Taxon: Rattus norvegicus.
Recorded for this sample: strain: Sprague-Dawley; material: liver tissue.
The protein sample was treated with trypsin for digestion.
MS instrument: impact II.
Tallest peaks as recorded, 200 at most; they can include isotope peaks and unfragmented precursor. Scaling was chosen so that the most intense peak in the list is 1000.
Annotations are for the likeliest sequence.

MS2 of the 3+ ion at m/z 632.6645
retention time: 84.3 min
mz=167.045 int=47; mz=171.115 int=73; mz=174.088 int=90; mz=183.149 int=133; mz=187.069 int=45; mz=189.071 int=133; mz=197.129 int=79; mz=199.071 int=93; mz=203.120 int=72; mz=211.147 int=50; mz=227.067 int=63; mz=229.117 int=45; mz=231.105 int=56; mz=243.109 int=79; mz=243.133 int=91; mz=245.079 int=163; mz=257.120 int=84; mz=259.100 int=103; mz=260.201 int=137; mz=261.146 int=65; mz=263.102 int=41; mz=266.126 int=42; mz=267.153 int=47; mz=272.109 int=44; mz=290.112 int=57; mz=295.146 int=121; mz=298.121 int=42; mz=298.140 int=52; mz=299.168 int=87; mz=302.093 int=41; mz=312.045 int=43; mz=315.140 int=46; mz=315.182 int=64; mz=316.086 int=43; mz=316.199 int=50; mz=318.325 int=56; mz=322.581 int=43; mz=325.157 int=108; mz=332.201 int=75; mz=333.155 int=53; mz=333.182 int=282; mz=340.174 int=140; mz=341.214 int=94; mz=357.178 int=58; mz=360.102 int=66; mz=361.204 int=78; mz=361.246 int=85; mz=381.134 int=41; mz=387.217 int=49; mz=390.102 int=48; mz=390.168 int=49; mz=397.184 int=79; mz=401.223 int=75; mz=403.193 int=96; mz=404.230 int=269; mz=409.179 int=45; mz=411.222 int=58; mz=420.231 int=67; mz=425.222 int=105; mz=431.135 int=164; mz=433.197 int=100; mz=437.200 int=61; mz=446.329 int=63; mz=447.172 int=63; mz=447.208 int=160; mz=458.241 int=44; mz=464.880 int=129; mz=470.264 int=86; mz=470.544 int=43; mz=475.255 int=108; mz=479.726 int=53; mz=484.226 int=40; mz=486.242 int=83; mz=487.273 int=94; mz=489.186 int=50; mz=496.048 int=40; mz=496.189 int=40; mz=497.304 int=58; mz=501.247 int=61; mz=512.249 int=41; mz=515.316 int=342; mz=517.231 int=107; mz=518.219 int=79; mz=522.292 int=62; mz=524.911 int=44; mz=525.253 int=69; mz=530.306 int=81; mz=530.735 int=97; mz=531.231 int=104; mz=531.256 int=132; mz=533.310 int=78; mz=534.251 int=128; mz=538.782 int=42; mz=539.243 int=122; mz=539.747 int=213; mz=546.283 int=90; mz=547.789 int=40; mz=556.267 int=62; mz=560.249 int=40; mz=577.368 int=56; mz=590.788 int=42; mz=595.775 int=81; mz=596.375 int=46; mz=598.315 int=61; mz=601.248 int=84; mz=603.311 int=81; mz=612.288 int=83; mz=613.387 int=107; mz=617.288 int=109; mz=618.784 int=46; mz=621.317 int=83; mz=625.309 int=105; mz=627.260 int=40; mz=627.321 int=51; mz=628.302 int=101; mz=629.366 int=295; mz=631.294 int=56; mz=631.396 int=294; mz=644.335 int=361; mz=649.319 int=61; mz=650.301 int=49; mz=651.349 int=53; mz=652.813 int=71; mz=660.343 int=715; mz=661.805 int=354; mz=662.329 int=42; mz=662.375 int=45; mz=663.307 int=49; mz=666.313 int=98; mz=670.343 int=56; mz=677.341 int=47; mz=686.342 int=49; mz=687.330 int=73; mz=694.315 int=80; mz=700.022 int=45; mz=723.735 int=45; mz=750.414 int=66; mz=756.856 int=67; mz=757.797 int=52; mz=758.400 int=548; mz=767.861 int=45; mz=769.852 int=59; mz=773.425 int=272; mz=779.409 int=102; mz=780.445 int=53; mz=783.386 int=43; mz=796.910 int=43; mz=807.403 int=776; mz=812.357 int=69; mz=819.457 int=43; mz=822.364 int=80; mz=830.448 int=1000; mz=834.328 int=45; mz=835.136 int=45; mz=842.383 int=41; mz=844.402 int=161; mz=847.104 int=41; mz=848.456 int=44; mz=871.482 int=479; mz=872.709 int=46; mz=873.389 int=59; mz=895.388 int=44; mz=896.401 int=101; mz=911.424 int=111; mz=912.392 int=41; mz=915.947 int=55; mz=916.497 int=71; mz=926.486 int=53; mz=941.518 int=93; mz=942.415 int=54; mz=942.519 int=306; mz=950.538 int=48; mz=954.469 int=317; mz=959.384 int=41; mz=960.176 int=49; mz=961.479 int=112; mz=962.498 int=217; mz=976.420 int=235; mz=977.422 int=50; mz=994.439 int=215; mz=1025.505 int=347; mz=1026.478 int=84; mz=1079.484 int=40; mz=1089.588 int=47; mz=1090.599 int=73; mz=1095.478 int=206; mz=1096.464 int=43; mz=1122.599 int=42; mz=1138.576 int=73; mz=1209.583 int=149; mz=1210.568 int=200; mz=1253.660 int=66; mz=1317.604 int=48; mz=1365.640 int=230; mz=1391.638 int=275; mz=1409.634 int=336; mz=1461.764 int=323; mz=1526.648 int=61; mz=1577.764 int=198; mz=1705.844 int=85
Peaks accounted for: 807.403 b7, 758.400 y7, 871.482 y8, 644.335 b6, 1025.505 b9, 515.316 y5, 954.469 b8, 942.519 y9, 629.366 y6, 260.201 y2, 183.149 a2, 531.256 internal PTFGQ, 779.409 a7, 403.193 internal PTFG, 361.246 y3, 694.315 internal PTFGQY, 1138.576 b10, 315.182 y6²⁺, 357.178 internal LEN, 497.304 y5-H2O, 333.155 internal FGQ, 627.321 b6-NH3, 211.147 b2, 1089.588 y10
Assignment: LPTFGQYFALENPGTIK, probability 99%
Elemental formula: C90H134N20O25
Calculated monoisotopic mass: 1894.9829 Da
Precursor mass error: -5.9 ppm
Share of listed intensity explained: 23%
Order not fixed by the main ion series: L1-P2, T3-Q6, P13-G14, I16-K17